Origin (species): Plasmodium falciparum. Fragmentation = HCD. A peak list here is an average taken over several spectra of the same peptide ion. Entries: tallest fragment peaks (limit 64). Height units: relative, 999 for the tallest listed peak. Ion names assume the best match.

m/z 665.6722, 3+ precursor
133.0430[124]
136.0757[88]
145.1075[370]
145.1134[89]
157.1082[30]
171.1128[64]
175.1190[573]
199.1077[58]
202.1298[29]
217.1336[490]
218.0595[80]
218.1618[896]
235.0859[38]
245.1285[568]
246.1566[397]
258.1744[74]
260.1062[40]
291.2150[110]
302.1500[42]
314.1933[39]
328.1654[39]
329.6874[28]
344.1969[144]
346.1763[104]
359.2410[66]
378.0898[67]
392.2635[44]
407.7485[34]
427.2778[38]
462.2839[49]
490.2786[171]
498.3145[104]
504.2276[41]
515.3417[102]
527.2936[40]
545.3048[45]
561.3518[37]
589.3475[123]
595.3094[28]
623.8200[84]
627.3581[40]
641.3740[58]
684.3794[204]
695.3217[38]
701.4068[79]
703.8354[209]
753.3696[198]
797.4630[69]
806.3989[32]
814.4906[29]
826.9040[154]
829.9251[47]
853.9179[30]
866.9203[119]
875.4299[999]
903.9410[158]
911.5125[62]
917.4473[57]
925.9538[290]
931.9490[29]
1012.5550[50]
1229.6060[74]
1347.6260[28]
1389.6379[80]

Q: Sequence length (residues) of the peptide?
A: Residue count: 16.

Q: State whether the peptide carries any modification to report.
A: Yes, record an iTRAQ 4-plex tag on the N-terminus, carbamidomethylation on C5 and carbamidomethylation on C7.

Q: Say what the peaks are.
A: y(1) 175.1190; y(4) 515.3417; y(4)++ 258.1744; y(6) 701.4068; y(7) 814.4906; y(7)++ 407.7485; y(10)++ 595.3094; y(11)++ 623.8200; y(12)++ 703.8354; y(13)++ 753.3696; y(14)++ 826.9040; y(15)++ 875.4299; b(1) 246.1566; b(3) 490.2786; b(4) 589.3475; b(6) 806.3989; y(1)-H2O 157.1082; y(2)-NH3 314.1933; y(3)-NH3 427.2778; y(4)-NH3 498.3145; y(5)-NH3 627.3581; y(6)-NH3 684.3794; y(7)-NH3 797.4630; y(8)-NH3 911.5125; y(9)-NH3 1012.5550; y(11)-NH3 1229.6060; y(12)-NH3 1389.6379; y(12)-NH3++ 695.3217; y(15)-NH3++ 866.9203; a(1) 218.1618; a(3) 462.2839; a(4) 561.3518; internal LG 171.1128; internal PF-CO 217.1336; internal C(+57.02)G 218.0595; internal PF 245.1285; internal VC(+57.02) 260.1062; internal PFV 344.1969; internal C(+57.02)GC(+57.02) 378.0898; internal PFVC(+57.02) 504.2276; Imm-C(cam) 133.0430; whole tag 145.1075

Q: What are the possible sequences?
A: (+144.10)-TPFVC(+57.02)GC(+57.02)TNLGEALRR
Probability correct: 0.99

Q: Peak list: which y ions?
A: y1, y4, y6, y7, y10, y11, y12, y13, y14 and y15.

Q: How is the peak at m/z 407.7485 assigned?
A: m/z 407.7485 is due to y(7)++, that is, the last 7 residues (LGEALRR), charge 2+.

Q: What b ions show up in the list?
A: b1, b3, b4 and b6.